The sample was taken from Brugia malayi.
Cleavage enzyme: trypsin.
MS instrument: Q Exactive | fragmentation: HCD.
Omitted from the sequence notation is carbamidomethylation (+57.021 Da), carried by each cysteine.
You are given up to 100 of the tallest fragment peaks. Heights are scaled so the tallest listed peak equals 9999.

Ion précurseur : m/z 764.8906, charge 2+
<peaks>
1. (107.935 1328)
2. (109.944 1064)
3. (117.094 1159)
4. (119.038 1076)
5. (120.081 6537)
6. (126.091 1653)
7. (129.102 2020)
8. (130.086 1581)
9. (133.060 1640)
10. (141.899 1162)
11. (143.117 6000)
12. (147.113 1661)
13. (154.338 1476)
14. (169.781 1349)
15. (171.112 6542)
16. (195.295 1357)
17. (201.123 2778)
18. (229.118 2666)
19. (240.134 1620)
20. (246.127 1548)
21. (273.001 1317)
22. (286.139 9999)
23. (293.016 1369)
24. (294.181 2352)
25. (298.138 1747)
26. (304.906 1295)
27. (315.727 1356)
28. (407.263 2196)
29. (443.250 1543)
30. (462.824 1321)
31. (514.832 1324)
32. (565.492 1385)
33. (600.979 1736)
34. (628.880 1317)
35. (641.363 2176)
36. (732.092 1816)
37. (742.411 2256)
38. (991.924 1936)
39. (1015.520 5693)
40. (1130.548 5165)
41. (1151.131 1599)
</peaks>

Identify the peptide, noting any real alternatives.
VADLDCLTSFLFK (confident, 99%)

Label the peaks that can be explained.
[(120.081, "imm F"), (129.102, "y1-18"), (130.086, "y1-17"), (143.117, "a2"), (147.113, "y1"), (171.112, "b2"), (201.123, "DL-28 internal"), (229.118, "DL internal"), (286.139, "b3"), (294.181, "y2"), (407.263, "y3"), (641.363, "y5"), (742.411, "y6"), (1015.520, "y8"), (1130.548, "y9")]

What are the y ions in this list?
y1, y2, y3, y5, y6, y8 and y9.

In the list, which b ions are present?
b2 and b3.